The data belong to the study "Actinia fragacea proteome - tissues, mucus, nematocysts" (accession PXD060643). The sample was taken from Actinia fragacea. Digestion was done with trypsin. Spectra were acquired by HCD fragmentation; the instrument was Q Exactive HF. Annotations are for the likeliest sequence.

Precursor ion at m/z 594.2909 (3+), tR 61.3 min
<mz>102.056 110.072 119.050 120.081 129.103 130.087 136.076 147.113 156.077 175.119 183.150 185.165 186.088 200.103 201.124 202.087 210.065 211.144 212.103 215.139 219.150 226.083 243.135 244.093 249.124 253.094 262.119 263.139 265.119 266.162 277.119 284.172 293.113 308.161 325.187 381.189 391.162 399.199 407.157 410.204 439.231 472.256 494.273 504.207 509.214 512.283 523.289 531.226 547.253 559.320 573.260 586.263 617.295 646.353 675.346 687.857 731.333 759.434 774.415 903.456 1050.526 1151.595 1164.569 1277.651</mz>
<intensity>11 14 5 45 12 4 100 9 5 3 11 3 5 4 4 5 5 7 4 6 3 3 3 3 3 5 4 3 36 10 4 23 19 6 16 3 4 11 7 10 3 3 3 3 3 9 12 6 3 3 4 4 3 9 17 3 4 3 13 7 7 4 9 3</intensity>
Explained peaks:
147.113 → y1 +K
284.172 → y2 +H
399.199 → y3 +N(deam)
200.103 → y3²⁺
512.283 → y4 +I
675.346 → y5 +Y
774.415 → y6 +V
903.456 → y7 +E
1050.526 → y8 +F
1164.569 → y9 +N
1277.651 → y10 +L
687.857 → y11²⁺ +P
293.113 → b2 +YE
407.157 → b3 +N
504.207 → b4 +P
617.295 → b5 +L
731.333 → b6 +N
129.103 → y1-H2O
130.087 → y1-NH3
266.162 → y2-H2O
381.189 → y3-H2O
494.273 → y4-H2O
265.119 → a2
183.150 → internal PL-CO
211.144 → internal PL
212.103 → internal NP
226.083 → internal EN-H2O
244.093 → internal EN
249.124 → internal FE-CO
253.094 → internal N(deam)H
262.119 → internal NF
263.139 → internal VY
277.119 → internal FE
325.187 → internal NPL
391.162 → internal NFE
439.231 → internal NPLN
472.256 → internal PLNF
102.056 → imm. E
110.072 → imm. H
120.081 → imm. F
136.076 → imm. Y
Sequences that fit: {"YENPLNFEVYIN(deam)HK": "secure, 99%"}
Modified residues: deamidation on N12 | Formula: C83H117N19O25 | Monoisotopic mass: 1779.8468 Da | Precursor error: +2.3 ppm | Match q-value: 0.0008 | Measured neutral mass: 1779.851 Da | Order not shown by the fragments: Y1-E2